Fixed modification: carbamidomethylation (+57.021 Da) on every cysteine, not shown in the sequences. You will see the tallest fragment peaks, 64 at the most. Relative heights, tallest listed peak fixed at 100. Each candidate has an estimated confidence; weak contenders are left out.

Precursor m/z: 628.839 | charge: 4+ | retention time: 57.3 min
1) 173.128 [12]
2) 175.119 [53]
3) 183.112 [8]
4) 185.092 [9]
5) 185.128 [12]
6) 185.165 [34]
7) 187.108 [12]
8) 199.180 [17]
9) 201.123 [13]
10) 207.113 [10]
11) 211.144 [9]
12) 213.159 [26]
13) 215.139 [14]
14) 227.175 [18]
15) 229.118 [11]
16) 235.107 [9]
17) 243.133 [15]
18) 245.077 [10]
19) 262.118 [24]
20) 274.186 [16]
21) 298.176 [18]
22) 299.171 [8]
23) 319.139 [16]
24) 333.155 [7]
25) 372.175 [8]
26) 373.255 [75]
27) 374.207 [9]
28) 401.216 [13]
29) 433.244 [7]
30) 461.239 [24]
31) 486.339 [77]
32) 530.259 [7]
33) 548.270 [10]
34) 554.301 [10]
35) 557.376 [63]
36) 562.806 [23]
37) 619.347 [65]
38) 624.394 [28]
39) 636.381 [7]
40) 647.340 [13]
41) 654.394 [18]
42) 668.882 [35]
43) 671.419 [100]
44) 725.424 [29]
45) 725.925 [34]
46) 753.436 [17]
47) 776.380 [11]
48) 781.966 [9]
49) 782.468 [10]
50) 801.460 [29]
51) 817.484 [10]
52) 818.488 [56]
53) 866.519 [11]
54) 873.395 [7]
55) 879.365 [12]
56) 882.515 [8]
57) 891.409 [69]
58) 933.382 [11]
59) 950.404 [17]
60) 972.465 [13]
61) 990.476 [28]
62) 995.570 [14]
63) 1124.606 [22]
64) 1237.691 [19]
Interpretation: NGFVM[+15.9949]GEGAAILVLEELEHALKR
Conf.: 99%
Competing matches: none
Modifications: oxidation on M5 | Molecular formula: C111H182N30O34S | Calculated monoisotopic mass: 2511.3155 Da | Share of listed intensity explained: 31% | Cleavages seen: 12 of 22 | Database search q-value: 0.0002 | Organism: Acetivibrio thermocellus | Precursor neutral mass: 2511.327 Da
Fragment matches:
m/z 175.119: y(1)
m/z 624.394: y(5)
m/z 753.436: y(6)
m/z 866.519: y(7)
m/z 995.570: y(8)
m/z 1124.606: y(9)
m/z 562.806: y(9)++
m/z 1237.691: y(10)
m/z 619.347: y(10)++
m/z 668.882: y(11)++
m/z 725.424: y(12)++
m/z 781.966: y(13)++
m/z 817.484: y(14)++
m/z 319.139: b(3)
m/z 879.365: b(9)
m/z 950.404: b(10)
m/z 933.382: b(10)-NH3
m/z 372.175: int LEE
m/z 725.925: y(12)++ isotope
m/z 782.468: y(13)++ isotope

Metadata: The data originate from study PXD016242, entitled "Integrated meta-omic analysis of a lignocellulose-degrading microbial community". Experimental condition: organism: SEM1b microbial consortium (Ruminiclostridium thermocellum, Coprothermobacter proteolyticus, Methanothermobacter thermautotrophicus and others); material: cells from culture; medium: spruce cellulose medium; time: 13 h. Peptides were produced with trypsin as the protease. Note that the data were acquired on Q Exactive with HCD fragmentation.